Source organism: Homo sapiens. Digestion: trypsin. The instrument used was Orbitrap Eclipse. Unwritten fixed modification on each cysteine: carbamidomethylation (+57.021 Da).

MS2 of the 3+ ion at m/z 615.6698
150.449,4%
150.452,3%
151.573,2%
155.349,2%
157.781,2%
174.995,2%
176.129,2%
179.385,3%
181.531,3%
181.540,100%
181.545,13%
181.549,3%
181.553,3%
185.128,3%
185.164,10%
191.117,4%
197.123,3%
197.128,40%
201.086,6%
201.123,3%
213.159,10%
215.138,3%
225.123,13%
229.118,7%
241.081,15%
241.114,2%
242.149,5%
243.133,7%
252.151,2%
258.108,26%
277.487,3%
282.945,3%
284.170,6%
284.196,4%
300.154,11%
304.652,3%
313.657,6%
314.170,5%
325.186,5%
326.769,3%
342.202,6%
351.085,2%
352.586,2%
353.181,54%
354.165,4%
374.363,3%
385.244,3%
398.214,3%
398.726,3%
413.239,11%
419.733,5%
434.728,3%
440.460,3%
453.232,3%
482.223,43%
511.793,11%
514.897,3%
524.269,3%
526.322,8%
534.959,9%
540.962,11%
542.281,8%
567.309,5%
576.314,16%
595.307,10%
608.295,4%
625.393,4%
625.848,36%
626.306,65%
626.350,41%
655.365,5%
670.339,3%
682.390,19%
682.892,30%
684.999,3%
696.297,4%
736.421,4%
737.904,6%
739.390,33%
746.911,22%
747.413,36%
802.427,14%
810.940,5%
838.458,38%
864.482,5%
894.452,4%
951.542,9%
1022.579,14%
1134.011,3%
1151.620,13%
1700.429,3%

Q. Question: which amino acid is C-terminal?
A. Lysine [K].

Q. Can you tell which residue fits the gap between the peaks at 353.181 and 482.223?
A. Gap of 129.042 observed, consistent with residue mass 129.043 for glutamate (E).

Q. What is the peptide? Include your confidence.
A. [-17.0265]-QIQELVEAIVLPMNHK
Probability correct: 99%
Alternative assignments: none in contention

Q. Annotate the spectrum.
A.
| m/z | ion |
|---|---|
| 284.170 | y2+ |
| 398.214 | y3+ |
| 626.306 | y5+ |
| 313.657 | y5++ |
| 739.390 | y6+ |
| 838.458 | y7+ |
| 419.733 | y7++ |
| 951.542 | y8+ |
| 1022.579 | y9+ |
| 511.793 | y9++ |
| 1151.620 | y10+ |
| 576.314 | y10++ |
| 625.848 | y11++ |
| 682.390 | y12++ |
| 746.911 | y13++ |
| 810.940 | y14++ |
| 540.962 | y14+++ |
| 225.123 | b2+ |
| 353.181 | b3+ |
| 482.223 | b4+ |
| 595.307 | b5+ |
| 894.452 | b8+ |
| 567.309 | y10-H2O++ |
| 737.904 | y13-H2O++ |
| 802.427 | y14-NH3++ |
| 197.128 | a2+ |
| 325.186 | a3+ |
| 185.128 | int AI |
| 185.164 | int LV-CO |
| 201.086 | int EA |
| 201.123 | int VE-CO |
| 213.159 | int LV |
| 215.138 | int EL-CO |
| 229.118 | int VE |
| 242.149 | int IQ |
| 243.133 | int EL |
| 258.108 | int QE |
| 284.196 | int AIV |
| 300.154 | int VEA |
| 314.170 | int EAI |
| 342.202 | int ELV |
| 413.239 | int LVEA |
| 626.350 | y11++ M+1 |
| 682.892 | y12++ M+1 |
| 747.413 | y13++ M+1 |